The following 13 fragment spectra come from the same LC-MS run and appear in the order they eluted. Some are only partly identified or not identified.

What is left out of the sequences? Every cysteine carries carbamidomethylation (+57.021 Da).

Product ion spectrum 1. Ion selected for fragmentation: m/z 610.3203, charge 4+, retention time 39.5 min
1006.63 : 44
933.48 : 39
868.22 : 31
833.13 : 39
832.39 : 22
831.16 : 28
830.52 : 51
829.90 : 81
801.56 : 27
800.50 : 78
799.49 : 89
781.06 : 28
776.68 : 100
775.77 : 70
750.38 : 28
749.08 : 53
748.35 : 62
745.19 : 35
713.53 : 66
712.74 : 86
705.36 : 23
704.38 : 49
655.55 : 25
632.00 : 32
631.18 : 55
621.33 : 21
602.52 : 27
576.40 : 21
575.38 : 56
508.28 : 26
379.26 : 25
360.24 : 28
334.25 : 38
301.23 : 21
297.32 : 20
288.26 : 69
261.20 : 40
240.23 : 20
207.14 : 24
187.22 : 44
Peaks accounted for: y2 +NK 261.20; y3 +V 360.24; y5 +SQ 575.38; y5++ 288.26; y6 +E 704.38; b3 +LQH 379.26; b4 +E 508.28; b5 +L 621.33; b6 +E 750.38; b8-NH3 933.48; b13++ or y20+++ 775.77; y5 isotope 576.40; y6 isotope 705.36
Suggested sequence: LQHELEEAKERADIAESQVNK picked at isotope +1
Confidence in the match: probable
Monoisotopic mass: 2436.2245 Da
Protein match: Myosin-4 (MYH4, Q9Y623)

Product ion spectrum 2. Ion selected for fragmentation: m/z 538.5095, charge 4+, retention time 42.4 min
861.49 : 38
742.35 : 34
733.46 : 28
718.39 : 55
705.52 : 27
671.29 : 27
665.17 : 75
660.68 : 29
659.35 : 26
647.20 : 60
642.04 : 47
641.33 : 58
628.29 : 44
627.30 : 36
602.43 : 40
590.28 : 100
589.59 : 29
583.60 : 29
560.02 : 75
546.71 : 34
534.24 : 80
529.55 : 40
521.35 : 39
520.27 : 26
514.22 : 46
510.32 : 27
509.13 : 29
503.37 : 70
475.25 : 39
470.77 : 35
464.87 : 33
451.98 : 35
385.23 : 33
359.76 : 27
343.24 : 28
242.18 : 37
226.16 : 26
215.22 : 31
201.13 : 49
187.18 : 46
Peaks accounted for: none
Suggested sequence: no confident match

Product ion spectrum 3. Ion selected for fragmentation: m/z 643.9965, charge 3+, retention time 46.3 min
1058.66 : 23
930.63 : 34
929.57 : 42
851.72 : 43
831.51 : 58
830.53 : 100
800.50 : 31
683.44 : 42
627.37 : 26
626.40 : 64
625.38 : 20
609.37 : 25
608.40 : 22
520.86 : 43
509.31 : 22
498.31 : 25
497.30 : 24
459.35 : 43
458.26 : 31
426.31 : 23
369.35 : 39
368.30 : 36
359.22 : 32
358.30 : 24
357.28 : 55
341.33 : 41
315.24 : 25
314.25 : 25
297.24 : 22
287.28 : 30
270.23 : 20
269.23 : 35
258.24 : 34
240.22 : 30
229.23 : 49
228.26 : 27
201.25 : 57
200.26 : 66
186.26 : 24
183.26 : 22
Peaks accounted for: none
Suggested sequence: no confident match

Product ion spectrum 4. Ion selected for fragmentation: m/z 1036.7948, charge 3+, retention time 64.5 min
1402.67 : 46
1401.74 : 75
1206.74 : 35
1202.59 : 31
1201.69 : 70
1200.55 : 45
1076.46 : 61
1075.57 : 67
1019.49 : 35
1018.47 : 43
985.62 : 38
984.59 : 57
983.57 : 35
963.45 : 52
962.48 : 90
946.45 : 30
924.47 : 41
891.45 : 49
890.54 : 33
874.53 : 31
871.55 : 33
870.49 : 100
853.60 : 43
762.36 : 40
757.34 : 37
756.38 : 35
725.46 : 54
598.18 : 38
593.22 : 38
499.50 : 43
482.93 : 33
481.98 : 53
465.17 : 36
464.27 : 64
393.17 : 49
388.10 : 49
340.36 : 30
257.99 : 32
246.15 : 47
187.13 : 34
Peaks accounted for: y2 +VK 246.15; y3 +F 393.17; y4 +A 464.27; y5 +E 593.22; y6 +Y 756.38; y7 +N 870.49; y8 +I 983.57; y10 +GC 1200.55; y12 +SN 1401.74; b6 762.36; b7 +E 891.45; b8 +A 962.48; b8++ 481.98; b9 +L 1075.57; b10 +M 1206.74; y7 isotope 871.55; b8 isotope 963.45; y12 isotope 1402.67
Suggested sequence: M[+15.9949]KEEEVEALMAGQEDSNGCINYEAFVK picked at isotope +1
Confidence in the match: likely
Other candidates: M[+15.9949]KEEEVEALMAGQEDSN[+0.9840]GCINYEAFVK, unlikely
The 1 Da shift has two readings: isotope or deamidation.
Protein match: Myosin light chain 1/3, skeletal muscle isoform (MYL1, P05976)

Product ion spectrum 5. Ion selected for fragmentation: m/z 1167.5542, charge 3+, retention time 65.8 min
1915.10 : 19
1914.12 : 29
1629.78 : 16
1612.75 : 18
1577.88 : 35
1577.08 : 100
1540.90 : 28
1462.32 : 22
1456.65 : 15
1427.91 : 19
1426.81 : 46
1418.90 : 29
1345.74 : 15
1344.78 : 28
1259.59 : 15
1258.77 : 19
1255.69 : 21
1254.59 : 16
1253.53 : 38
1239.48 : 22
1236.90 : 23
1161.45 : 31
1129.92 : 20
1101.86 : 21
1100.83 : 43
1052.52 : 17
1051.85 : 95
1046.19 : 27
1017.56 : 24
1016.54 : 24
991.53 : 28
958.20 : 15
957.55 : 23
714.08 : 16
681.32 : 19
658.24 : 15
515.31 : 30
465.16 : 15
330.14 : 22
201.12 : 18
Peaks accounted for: y5 515.31; y9 1016.54; y10 +L 1129.92; y11 +E 1258.77; y13 +PA 1426.81; y13++ 714.08; y14 +N 1540.90; y17 +PLY 1914.12; y17++ 957.55; y22++ 1236.90; y24++ +TD 1344.78; y28++ 1577.08; y28+++ 1051.85; y29+++ +F 1100.83; b2 +VT 201.12; b3-H2O 330.14; precursor-H2O+++ 1161.45; y11 isotope 1259.59; y13 isotope 1427.91; y17 isotope 1915.10
Suggested sequence: VTFPGYFTDSCSSHPLYNPAELEEKDAIGVR picked at isotope +1
Confidence in the match: probable
Other candidates: VTFPGYFTDSCSSHPLYN[+0.9840]PAELEEKDAIGVR, unlikely
The 1 Da shift has two readings: isotope or deamidation.
Monoisotopic mass: 3498.6402 Da
Protein match: Isopentenyl-diphosphate delta-isomerase 2 (IDI2, Q9BXS1)

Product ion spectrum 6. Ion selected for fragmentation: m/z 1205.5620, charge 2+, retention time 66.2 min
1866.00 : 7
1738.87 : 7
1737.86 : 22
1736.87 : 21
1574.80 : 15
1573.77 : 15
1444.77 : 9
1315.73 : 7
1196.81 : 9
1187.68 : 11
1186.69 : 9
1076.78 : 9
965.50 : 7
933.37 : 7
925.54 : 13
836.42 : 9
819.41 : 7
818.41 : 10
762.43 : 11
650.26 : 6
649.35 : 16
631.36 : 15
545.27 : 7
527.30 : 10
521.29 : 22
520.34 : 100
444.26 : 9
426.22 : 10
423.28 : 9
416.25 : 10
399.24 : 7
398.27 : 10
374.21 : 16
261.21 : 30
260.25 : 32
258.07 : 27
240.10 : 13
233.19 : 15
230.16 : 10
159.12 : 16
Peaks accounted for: y2 +LK 260.25; y3 +Y 423.28; y4 +P 520.34; y5 +E 649.35; y6 +L 762.43; y7 +Y 925.54; y9 +NF 1186.69; y10 +E 1315.73; y11 +E 1444.77; y12 +E 1573.77; y13 +Y 1736.87; y14++ +K 933.37; y16++ +WT 1076.78; b2 +EQ 258.07; b3 +W 444.26; b4 +T 545.27; b6 +KY 836.42; b7 +E 965.50; y5-H2O 631.36; b2-H2O 240.10; b3-H2O 426.22; b4-H2O 527.30; b6-H2O 818.41; a2 230.16; a3 416.25; Imm-W 159.12; y4 isotope 521.29; y5 isotope 650.26; y12 isotope 1574.80; y13 isotope 1737.86
Suggested sequence: EQWTKYEEENFYLEPYLK picked at isotope +1
Confidence in the match: possible
Other candidates: EQWTKYEEEN[+0.9840]FYLEPYLK, unlikely
The 1 Da shift has two readings: isotope or deamidation.

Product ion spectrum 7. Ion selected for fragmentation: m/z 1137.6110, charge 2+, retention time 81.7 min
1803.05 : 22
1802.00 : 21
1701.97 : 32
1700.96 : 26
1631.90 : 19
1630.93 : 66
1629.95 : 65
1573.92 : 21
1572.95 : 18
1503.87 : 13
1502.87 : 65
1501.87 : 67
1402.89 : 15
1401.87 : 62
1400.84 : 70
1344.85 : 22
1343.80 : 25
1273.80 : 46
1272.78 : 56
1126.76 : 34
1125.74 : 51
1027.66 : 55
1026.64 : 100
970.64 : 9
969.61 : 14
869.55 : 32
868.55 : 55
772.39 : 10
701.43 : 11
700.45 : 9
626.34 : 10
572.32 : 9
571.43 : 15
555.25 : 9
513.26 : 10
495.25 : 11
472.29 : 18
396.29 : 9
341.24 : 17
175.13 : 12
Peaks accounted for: y1 +R 175.13; y5 571.43; y6 +E 700.45; y8 +PA 868.55; y9 +T 969.61; y10 +G 1026.64; y11 +V 1125.74; y12 +F 1272.78; y13 +A 1343.80; y14 +G 1400.84; y15 +T 1501.87; y16 +A 1572.95; y17 +G 1629.95; y18 +A 1700.96; b4 341.24; b8 701.43; b9 +A 772.39; b18 1573.92; b6-H2O 555.25; b7-H2O 626.34; b5 or y4 472.29; y19 or b20 1802.00; y8 isotope 869.55; y9 isotope 970.64; y10 isotope 1027.66; y11 isotope 1126.76; y12 isotope 1273.80; y13 isotope 1344.85; y14 isotope 1401.87; y17 isotope 1630.93; y18 isotope 1701.97
Suggested sequence: AVIGMTAGATGAFVGTPAEVALIR picked at isotope +1
Confidence in the match: likely

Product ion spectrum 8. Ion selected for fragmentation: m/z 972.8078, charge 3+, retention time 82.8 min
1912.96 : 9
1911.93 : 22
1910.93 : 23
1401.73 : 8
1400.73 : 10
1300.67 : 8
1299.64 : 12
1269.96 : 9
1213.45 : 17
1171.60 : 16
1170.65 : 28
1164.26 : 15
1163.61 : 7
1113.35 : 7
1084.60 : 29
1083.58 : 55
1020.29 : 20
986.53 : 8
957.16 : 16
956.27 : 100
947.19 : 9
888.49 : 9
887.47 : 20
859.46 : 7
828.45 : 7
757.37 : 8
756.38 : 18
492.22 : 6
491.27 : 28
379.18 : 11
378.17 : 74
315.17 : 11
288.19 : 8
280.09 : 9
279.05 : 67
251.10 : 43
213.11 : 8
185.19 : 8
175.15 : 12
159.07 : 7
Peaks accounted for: y1 +R 175.15; y6 756.38; y7 +M 887.47; y8 +V 986.53; y9 +P 1083.58; y10 +S 1170.65; y11 +E 1299.64; y12 +T 1400.73; y17++ 956.27; y18++ +K 1020.29; y19++ +W 1113.35; y20++ +T 1164.26; y21++ +V 1213.45; y22++ +I 1269.96; b2 +DY 279.05; b3 +V 378.17; b4 +I 491.27; a2 251.10; Imm-W 159.07; b3 isotope 379.18; b4 isotope 492.22; y6 isotope 757.37; y7 isotope 888.49; y10 isotope 1171.60; y11 isotope 1300.67; y12 isotope 1401.73
Suggested sequence: DYVIVTWKPPN[+0.9840]TTTESPVMGYFVDR
Confidence in the match: probable
Monoisotopic mass: 2915.4051 Da
Protein match: Myomesin-2 (MYOM2, P54296)

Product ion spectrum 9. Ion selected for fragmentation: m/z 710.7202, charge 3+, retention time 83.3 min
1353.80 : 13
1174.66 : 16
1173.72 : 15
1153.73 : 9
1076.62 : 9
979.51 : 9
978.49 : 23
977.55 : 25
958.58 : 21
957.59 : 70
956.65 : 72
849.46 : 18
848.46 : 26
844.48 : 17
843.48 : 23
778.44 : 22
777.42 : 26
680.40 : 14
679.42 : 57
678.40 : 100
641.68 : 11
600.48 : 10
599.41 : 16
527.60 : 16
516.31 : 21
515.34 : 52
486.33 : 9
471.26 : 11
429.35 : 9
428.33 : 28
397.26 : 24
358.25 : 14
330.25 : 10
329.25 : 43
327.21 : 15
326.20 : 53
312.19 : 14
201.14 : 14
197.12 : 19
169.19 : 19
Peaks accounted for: none
Suggested sequence: unknown

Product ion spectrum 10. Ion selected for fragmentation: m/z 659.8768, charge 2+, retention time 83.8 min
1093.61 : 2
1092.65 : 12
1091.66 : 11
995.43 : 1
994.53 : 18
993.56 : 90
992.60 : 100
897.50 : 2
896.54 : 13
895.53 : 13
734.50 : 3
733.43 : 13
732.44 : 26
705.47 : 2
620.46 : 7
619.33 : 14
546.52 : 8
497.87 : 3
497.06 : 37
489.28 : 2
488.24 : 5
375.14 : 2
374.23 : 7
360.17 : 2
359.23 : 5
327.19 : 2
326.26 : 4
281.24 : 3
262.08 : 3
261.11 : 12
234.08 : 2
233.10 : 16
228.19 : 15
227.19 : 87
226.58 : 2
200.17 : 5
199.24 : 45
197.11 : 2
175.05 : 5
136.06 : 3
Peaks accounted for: y1 +R 175.05; y3 +AI 359.23; y4 +E 488.24; y5 +M 619.33; y6 +L 732.44; y7 +Y 895.53; y8 +P 992.60; y8++ 497.06; y9 +V 1091.66; y9++ 546.52; b2 +LL 227.19; b3 +V 326.26; a2 199.24; Imm-Y 136.06; y3 isotope 360.17; y4 isotope 489.28; y5 isotope 620.46; y6 isotope 733.43
Suggested sequence: LLVPYLMEAIR picked at isotope +1
Confidence in the match: unlikely

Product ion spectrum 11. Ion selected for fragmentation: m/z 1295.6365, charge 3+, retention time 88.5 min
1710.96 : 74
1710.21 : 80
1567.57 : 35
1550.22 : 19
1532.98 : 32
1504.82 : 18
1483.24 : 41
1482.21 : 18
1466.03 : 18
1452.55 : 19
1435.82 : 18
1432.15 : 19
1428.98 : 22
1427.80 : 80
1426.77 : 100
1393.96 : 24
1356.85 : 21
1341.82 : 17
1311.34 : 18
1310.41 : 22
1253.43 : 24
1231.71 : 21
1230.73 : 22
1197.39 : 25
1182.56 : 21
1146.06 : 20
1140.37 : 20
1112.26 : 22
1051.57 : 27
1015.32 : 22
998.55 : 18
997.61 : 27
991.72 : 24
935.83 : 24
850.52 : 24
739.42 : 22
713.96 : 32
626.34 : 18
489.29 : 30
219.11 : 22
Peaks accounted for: y5 489.29; y6 +H 626.34; y7 +I 739.42; y11 1230.73; y13 +PV 1426.77; y13++ 713.96; y16++ +SSV 850.52; y18++ +VA 935.83; y22++ 1146.06; y24++ +LT 1253.43; y27++ +EDI 1432.15; y28++ +T 1482.21; y30++ +GL 1567.57; y33++ +PST 1710.21; y33+++ 1140.37; b2 +SM 219.11; y11 isotope 1231.71; y13 isotope 1427.80
Suggested sequence: SMSCPSTGLTEDILTHIGNVASSVPVENFTIHGGLSR picked at isotope +1
Confidence in the match: possible
Other candidates: SMSCPSTGLTEDILTHIGN[+0.9840]VASSVPVENFTIHGGLSR, unlikely
The 1 Da shift has two readings: isotope or deamidation.

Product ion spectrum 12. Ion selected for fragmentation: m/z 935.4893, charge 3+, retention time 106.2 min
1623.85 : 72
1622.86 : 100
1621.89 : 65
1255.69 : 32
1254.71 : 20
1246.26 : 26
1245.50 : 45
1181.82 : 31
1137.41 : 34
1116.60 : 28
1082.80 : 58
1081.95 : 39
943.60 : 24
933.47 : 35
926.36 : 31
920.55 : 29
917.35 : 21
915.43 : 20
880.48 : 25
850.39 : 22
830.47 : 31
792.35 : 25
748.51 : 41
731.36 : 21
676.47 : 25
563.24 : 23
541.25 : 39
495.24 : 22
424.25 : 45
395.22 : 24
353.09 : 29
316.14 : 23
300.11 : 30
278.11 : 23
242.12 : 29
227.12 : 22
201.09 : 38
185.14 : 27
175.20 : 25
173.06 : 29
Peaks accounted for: none
Suggested sequence: no peptide assigned

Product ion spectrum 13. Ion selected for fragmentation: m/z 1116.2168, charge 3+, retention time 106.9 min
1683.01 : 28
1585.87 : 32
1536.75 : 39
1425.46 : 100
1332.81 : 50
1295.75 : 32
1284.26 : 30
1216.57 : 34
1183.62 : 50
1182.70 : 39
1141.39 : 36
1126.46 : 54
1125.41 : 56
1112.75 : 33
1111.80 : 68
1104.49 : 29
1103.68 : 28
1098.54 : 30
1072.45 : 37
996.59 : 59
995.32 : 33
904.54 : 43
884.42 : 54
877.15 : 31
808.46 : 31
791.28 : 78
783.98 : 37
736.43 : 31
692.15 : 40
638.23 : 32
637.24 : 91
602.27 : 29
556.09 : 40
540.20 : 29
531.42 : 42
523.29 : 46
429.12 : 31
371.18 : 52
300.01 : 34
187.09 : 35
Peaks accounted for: y4 523.29; y5 +N 637.24; y6 +V 736.43; y8 +LF 996.59; y9 +D 1111.80; y10 +A 1182.70; y11 +L 1295.75; b6 692.15; b7 +V 791.28; b8 +L 904.54; b10 +AQ 1103.68; b11 +L 1216.57; y5 isotope 638.23; y9 isotope 1112.75
Suggested sequence: KSEMESVLAQLDNYGQQELADLFVNYNVK picked at isotope +1
Confidence in the match: probable
Monoisotopic mass: 3344.6235 Da
Protein match: Glycine--tRNA ligase (GARS1, P41250)

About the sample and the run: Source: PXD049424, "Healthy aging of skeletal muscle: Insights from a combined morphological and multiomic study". The sample originates from Homo sapiens. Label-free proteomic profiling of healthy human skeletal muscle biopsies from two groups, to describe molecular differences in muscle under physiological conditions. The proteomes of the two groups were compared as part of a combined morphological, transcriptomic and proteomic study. Sample conditions: material: skeletal muscle biopsy; clinical group: healthy (no neuromuscular disorder); extract: whole tissue protein lysate, tryptic digest. Digested with trypsin. Spectra from Orbitrap Fusion Lumos, fragmentation method HCD. Expect fragment mass errors of up to 0.5 m/z.